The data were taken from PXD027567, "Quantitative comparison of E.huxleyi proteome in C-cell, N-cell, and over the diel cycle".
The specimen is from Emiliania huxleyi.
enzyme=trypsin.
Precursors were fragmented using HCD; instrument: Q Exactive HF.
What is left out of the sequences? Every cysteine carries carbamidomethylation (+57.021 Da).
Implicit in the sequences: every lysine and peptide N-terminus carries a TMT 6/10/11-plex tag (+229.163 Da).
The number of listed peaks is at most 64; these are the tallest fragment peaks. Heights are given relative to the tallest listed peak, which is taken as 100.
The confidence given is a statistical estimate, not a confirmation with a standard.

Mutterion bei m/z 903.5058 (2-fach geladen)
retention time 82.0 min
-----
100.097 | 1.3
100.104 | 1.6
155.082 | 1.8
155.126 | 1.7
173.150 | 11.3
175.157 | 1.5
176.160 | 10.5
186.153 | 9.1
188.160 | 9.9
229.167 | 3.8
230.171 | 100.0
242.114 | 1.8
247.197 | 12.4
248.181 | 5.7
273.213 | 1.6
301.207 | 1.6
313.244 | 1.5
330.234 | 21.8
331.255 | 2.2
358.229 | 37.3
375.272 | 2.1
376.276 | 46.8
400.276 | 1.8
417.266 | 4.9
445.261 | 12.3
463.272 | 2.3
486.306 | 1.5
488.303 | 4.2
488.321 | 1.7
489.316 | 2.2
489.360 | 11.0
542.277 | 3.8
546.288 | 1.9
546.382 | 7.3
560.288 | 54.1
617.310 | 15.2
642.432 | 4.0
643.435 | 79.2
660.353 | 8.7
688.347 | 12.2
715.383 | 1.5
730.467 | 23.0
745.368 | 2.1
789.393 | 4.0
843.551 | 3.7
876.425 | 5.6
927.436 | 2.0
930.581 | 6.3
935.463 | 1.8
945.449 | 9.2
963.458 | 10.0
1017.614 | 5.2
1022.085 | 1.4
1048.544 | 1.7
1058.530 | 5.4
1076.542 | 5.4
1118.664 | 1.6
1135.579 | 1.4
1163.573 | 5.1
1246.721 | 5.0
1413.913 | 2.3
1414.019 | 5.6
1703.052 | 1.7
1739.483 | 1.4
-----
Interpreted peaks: 155.082 = internal-PG, 230.171 = whole tag, 242.114 = internal-SPG, 330.234 = a1, 358.229 = b1, 376.276 = y1, 417.266 = a2, 445.261 = b2, 489.360 = y2, 542.277 = b3-H2O, 546.382 = y3, 560.288 = b3, 617.310 = b4, 643.435 = y4, 660.353 = a5, 688.347 = b5, 730.467 = y5, 789.393 = b6, 843.551 = y6, 876.425 = b7, 930.581 = y7, 935.463 = a8, 945.449 = b8-H2O, 963.458 = b8, 1017.614 = y8, 1048.544 = a9, 1058.530 = b9-H2O, 1076.542 = b9, 1118.664 = y9, 1135.579 = a10, 1163.573 = b10, 1246.721 = y11
Top hit: QSDGATSSISPGLK
Estimated confidence: very strong, 99%
PTMs: only the fixed ones
Theoretical neutral mass: 1804.9936 Da
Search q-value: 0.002
Measured neutral mass: 1804.997 Da
Order taken from the database: none